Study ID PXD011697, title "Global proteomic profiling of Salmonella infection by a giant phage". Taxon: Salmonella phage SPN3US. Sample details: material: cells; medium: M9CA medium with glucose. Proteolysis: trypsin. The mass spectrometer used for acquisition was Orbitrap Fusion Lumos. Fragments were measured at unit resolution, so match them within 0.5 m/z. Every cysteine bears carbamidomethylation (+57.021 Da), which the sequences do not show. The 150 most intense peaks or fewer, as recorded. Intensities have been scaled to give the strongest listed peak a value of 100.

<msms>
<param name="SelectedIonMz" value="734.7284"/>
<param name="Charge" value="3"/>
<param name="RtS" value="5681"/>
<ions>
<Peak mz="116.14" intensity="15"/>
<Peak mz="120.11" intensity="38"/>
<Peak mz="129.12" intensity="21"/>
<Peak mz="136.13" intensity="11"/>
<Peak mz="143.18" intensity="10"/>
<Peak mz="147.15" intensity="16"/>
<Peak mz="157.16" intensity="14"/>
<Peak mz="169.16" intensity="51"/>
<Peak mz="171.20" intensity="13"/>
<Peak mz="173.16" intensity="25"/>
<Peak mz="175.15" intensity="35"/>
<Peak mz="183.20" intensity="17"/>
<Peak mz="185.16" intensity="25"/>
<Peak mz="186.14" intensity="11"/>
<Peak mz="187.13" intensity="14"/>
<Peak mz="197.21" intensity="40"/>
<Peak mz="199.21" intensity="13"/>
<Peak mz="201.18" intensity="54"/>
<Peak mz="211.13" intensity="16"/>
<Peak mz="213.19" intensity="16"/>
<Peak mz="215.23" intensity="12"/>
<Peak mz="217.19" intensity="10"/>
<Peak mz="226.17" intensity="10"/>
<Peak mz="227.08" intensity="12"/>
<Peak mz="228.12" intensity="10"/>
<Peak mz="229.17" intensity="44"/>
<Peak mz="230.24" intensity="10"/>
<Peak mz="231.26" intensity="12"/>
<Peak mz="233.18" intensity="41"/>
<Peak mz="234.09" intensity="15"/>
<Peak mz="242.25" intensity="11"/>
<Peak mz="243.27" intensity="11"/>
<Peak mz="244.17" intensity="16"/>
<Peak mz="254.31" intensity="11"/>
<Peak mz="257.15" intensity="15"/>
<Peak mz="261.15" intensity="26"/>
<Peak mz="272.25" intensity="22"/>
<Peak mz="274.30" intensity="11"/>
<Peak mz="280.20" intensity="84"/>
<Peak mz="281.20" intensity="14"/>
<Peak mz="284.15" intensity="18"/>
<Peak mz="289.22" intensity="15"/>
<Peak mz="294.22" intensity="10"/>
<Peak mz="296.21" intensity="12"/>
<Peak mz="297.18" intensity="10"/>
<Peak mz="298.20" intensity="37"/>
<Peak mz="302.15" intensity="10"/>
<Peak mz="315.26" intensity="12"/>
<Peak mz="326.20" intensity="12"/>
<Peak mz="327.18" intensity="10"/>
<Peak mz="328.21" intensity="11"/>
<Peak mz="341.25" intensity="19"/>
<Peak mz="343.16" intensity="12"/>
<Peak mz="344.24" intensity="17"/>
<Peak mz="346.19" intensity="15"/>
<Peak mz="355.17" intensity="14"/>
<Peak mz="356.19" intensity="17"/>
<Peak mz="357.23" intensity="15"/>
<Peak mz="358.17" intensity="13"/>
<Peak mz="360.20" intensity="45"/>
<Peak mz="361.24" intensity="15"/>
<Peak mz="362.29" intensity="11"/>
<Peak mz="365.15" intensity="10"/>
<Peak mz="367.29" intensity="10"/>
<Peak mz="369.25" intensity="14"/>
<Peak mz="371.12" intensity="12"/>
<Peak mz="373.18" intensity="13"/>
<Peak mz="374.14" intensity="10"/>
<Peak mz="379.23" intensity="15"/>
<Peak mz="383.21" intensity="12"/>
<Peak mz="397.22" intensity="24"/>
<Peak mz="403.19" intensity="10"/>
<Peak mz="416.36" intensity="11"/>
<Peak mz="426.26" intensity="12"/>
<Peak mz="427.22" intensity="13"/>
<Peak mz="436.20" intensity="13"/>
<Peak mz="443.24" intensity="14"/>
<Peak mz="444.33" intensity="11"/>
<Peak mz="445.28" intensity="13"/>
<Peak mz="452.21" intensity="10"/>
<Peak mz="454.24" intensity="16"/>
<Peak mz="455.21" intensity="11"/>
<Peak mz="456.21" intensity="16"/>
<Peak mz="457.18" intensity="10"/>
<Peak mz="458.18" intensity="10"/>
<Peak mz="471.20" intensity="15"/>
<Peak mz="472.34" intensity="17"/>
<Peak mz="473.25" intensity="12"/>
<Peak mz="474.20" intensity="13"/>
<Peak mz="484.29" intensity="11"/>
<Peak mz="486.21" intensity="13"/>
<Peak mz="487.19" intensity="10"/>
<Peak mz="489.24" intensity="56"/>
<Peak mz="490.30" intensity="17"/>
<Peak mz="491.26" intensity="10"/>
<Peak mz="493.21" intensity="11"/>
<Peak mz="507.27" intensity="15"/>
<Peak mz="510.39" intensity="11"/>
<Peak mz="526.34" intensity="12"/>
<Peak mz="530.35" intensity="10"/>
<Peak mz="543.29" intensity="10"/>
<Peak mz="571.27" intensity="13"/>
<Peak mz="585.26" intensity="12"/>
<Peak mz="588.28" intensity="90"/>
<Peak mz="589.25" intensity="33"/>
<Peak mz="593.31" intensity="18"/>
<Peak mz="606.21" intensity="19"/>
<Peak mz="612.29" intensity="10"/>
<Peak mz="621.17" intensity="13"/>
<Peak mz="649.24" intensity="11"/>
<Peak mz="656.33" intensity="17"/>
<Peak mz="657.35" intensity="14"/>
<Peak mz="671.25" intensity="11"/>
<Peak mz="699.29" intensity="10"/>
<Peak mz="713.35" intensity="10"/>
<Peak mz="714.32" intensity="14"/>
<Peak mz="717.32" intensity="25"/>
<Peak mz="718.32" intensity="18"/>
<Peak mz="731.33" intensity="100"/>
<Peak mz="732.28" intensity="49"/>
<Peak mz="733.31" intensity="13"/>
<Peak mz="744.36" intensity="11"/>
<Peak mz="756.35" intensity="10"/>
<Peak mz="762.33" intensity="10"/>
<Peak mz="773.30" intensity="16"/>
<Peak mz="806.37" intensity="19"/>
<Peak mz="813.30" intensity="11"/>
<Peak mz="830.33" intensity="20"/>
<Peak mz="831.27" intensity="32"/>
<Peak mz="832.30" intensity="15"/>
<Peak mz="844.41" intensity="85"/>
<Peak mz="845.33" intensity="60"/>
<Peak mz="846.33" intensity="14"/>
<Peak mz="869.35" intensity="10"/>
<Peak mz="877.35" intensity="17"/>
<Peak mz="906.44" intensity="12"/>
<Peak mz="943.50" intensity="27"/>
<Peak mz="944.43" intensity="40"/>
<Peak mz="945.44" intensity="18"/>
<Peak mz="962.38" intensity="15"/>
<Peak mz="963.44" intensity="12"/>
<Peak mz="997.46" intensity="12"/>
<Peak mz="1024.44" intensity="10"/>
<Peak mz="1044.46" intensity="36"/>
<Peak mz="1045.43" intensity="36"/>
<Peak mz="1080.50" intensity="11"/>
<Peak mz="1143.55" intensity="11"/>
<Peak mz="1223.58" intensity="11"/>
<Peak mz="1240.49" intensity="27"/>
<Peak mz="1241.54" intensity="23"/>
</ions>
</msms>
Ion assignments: y1 175.15; y2 289.22; y3 360.20; y4 489.24; y5 588.28; y6 731.33; y7 844.41; y8 943.50; y9 1044.46; y10 1143.55; b2 261.15; b5 606.21; b7 762.33; b9 962.38; b10++ 530.35; y3-NH3 343.16; y4-H2O 471.20; y6-H2O 713.35; y6-NH3 714.32; b7-H2O 744.36; b9-H2O 944.43; a2 233.18; Imm-F 120.11; y3 13C 361.24; y4 13C 490.30; y5 13C 589.25; y6 13C 732.28; b9-H2O 13C 945.44
Peptide matches:
  IFTEDGVSIPVTVIE(me)VEANR [90%]
Mods: methylation on E15; Molecular formula: C98H160N24O33; Theoretical neutral mass: 2201.1580 Da; Explained intensity: 31%; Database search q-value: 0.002; Precursor neutral mass: 2201.163 Da; Order not shown by the fragments: I1-F2, T3-D5, G6-V7, S8-I9